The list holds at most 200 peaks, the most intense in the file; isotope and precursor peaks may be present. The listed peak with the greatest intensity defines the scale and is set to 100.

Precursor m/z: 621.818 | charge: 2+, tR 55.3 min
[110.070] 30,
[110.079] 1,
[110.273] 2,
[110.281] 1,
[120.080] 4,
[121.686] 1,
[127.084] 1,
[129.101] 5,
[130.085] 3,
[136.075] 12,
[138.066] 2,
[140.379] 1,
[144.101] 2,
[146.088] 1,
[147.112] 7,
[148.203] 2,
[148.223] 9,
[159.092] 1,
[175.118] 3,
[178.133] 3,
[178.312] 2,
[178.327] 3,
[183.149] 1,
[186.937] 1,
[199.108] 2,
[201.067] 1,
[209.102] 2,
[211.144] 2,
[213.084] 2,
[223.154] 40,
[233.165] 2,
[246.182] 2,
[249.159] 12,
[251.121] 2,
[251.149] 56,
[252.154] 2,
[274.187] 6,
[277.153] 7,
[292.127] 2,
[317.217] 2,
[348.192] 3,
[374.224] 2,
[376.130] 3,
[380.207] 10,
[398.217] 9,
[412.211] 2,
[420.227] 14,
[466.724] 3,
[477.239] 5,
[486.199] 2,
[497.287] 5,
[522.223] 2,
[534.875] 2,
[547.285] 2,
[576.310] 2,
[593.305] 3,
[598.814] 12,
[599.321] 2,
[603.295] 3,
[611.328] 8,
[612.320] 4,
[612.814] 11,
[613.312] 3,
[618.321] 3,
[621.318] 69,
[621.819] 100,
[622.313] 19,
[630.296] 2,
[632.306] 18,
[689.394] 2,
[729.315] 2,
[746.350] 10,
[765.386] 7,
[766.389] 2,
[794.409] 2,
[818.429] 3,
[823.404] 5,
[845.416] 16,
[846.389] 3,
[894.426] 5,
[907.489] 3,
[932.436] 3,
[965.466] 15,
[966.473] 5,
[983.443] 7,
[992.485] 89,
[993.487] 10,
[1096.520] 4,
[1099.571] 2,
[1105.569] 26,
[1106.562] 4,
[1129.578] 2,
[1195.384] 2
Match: HLFVNPDCGLK
P(correct): 99%
Mods: none
Elemental formula: C56H87N15O15S
Share of listed intensity explained: 63%
Ions assigned:
m/z 147.112: y1
m/z 317.217: y3
m/z 420.227: y4
m/z 632.306: y6
m/z 746.350: y7
m/z 845.416: y8
m/z 992.485: y9
m/z 1105.569: y10
m/z 251.149: b2
m/z 398.217: b3
m/z 497.287: b4
m/z 611.328: b5
m/z 823.404: b7
m/z 412.211: b7²⁺
m/z 983.443: b9
m/z 1096.520: b10
m/z 129.101: y1-H2O
m/z 130.085: y1-NH3
m/z 729.315: y7-NH3
m/z 380.207: b3-H2O
m/z 223.154: a2
m/z 612.814: precursor-H2O²⁺
m/z 621.819: precursor²⁺
m/z 486.199: int PDCGL
m/z 110.070: Imm-H
m/z 120.080: Imm-F
m/z 252.154: b2 M+1
m/z 613.312: precursor-H2O²⁺ M+1
m/z 993.487: y9 M+1

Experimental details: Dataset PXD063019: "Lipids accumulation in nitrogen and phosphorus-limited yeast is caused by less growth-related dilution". Organisms in this study: Yarrowia lipolytica and Rhodotorula toruloides. Sample details: strain: IFO0880; material: cells; method: label-free data-dependent acquisition, Orbitrap Fusion Lumos. The sample was digested using trypsin. For these spectra the fragmentation method was HCD.